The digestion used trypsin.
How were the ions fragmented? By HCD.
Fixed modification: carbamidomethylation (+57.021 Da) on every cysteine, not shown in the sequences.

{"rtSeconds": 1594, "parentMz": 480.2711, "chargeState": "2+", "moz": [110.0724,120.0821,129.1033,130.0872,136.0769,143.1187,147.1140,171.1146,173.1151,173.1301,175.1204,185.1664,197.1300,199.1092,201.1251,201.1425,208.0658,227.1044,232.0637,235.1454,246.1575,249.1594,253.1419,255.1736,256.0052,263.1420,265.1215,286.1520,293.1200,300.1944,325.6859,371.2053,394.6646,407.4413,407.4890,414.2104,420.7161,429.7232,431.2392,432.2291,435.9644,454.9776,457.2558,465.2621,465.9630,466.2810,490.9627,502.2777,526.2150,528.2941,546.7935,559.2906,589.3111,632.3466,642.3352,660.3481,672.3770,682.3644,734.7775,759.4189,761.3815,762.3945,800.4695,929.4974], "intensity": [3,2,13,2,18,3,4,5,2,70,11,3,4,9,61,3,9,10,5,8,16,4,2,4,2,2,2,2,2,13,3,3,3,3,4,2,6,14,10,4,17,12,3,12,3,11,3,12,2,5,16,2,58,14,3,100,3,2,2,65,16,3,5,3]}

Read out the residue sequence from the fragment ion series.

Precursor m/z = 480.2711, charge = 2+, neutral mass = 958.528 Da.

Start at 19.018 (water plus a proton) and follow the y series from the C-terminus:
y1 175.1204: +156.1026 = R
y3 431.2392: +256.1188 = a gap consistent with Q + Q
y4 502.2777: +71.0385 = A
y5 589.3111: +87.0334 = S
y6 660.3481: +71.0370 = A
y7 759.4189: +99.0708 = V
Step from the final y ion to the whole peptide (MH+): 200.12 = possibly L/I + S, or T + V (order not shown)

The b series is read from the N-terminus and starts from a proton (1.007):
b2 201.1251: +200.1178 = possibly L/I + S, or T + V (order not shown)
b3 300.1944: +99.0693 = V

Result: (200.1178 Da)VASA(256.1188 Da)R, incomplete where a mass is shown.

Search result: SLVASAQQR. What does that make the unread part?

Gap 200.1178 -> SL (200.116)
Gap 256.1188 -> QQ (256.117)
Whole peptide: calculated 958.520 Da, measured 958.528.

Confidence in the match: 0.99
Annotated peaks:
143.1187 → int VA-CO
171.1146 → int VA
173.1301 → a2
175.1204 → y1
201.1251 → b2
286.1520 → y2-NH3
300.1944 → b3
371.2053 → y7-H2O++
414.2104 → y3-NH3
431.2392 → y3
502.2777 → y4
589.3111 → y5
642.3352 → y6-H2O
660.3481 → y6
759.4189 → y7